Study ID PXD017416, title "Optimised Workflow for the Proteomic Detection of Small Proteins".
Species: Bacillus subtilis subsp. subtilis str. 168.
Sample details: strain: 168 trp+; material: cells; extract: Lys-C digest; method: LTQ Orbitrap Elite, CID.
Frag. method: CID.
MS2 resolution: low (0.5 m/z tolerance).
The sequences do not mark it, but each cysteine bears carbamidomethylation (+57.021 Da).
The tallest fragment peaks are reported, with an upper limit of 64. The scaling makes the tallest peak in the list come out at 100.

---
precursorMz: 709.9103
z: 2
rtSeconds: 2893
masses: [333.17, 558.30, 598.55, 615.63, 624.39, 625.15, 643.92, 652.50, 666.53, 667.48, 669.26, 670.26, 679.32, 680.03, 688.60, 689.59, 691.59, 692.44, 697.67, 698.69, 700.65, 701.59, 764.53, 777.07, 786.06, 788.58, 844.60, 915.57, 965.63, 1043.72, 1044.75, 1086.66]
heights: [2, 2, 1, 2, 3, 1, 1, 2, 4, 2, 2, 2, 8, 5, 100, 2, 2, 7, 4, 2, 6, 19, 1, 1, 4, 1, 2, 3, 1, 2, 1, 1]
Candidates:
#1 TQRVLVFAK[Carbamyl]GEK, 0.35
Measured neutral mass: 1417.806 Da
Fragment ions:
ion	m/z
y5-NH3	558.30
b6-H2O	679.32
b6	697.67
b6 isotope	698.69
b7	844.60
b8	915.57